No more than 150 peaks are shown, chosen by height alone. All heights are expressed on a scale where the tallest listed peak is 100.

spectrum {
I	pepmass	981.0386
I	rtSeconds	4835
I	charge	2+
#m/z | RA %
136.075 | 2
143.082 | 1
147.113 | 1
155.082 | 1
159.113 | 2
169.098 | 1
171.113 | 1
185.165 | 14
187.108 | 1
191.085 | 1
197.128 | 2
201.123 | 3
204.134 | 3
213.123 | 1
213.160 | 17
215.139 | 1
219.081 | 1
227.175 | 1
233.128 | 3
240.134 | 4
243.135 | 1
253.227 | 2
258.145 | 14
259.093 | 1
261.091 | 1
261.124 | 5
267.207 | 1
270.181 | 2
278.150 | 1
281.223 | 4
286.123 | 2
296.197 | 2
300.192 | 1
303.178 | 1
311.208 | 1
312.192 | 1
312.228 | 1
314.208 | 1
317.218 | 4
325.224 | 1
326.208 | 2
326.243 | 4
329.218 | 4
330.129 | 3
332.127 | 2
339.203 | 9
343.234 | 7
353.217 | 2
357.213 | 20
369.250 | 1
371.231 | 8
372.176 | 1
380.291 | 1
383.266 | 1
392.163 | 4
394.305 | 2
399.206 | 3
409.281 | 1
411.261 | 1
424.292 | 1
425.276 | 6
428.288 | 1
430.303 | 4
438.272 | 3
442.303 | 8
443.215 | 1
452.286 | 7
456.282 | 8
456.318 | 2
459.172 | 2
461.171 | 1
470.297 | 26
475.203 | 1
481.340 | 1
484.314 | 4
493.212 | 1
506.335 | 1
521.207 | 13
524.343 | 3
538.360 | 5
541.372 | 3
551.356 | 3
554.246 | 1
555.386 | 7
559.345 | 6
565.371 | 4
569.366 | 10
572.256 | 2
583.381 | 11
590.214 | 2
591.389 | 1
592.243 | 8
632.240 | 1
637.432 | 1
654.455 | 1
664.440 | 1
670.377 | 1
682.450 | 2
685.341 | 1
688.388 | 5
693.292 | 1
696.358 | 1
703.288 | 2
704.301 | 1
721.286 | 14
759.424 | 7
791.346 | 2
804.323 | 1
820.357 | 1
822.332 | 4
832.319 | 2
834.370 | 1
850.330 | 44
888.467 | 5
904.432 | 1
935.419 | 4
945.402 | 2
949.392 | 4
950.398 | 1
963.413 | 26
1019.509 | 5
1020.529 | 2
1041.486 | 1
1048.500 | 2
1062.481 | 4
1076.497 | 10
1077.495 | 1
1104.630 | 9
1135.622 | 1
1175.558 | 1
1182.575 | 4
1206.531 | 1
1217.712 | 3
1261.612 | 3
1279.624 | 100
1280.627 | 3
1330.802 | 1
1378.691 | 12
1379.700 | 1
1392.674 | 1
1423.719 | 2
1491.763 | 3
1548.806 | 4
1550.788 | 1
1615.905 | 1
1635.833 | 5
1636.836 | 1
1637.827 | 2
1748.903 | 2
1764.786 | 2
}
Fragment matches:
- 147.113: y1
- 204.134: y2
- 317.218: y3
- 430.303: y4
- 559.345: y5
- 688.388: y6
- 759.424: y7
- 888.467: y8
- 1019.509: y9
- 1182.575: y10
- 1279.624: y11
- 1378.691: y12
- 1548.806: y14
- 1635.833: y15
- 1748.903: y16
- 213.160: b2
- 326.243: b3
- 470.297: b5
- 583.381: b6
- 682.450: b7
- 187.108: y2-NH3
- 300.192: y3-NH3
- 670.377: y6-H2O
- 1261.612: y11-H2O
- 452.286: b5-H2O
- 565.371: b6-H2O
- 664.440: b7-H2O
- 185.165: a2
- 442.303: a5
- 555.386: a6
- 654.455: a7
- 171.113: int. GL
- 197.128: int. VP
- 201.123: int. LS
- 215.139: int. EI-CO
- 227.175: int. IL
- 233.128: int. PY-CO
- 240.134: int. LSG-H2O
- 243.135: int. EI
- 258.145: int. LSG
- 259.093: int. EE
- 261.091: int. ME
- 261.124: int. PY
- 270.181: int. GLV
- 296.197: int. ILS-H2O
- 314.208: int. ILS
- 330.129: int. EAE
- 332.127: int. MEA
- 357.213: int. SGLV
- 371.231: int. ILSG
- 372.176: int. EEI
- 392.163: int. PYM
- 443.215: int. AEEI
- 459.172: int. EAEE
- 461.171: int. MEAE
- 521.207: int. PYME
- 592.243: int. PYMEA
- 721.286: int. PYMEAE
- 136.075: immonium Y
- 1280.627: y11 isotope
- 1379.700: y12 isotope
- 1636.836: y15 isotope
Best candidate: VILSGLVPYMEAEEILGK, probability 99%
Modified residues: none
Mass error: +1.8 ppm
Explained intensity: 60%
Cleavages seen: 16 of 17
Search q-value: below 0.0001
Precursor neutral mass: 1960.063 Da
Order taken from the database: V1-I2
Likely also present: SMEPGMIIPVVITVYADK [z=2] - b2 219.081, y6 696.358, y10 1104.630, y11 1217.712, y12 1330.802, y15 1615.905

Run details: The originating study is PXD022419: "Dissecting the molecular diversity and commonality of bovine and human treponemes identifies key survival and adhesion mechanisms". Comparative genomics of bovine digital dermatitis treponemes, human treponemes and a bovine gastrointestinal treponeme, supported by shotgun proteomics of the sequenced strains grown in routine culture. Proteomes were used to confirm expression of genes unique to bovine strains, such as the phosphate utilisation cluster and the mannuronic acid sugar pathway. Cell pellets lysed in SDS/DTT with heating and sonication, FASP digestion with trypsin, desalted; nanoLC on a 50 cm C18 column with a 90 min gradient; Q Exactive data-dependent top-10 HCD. Sample conditions: organism: Treponema phagedenis; material: cell pellet. The digesting enzyme was trypsin. Run on Q Exactive.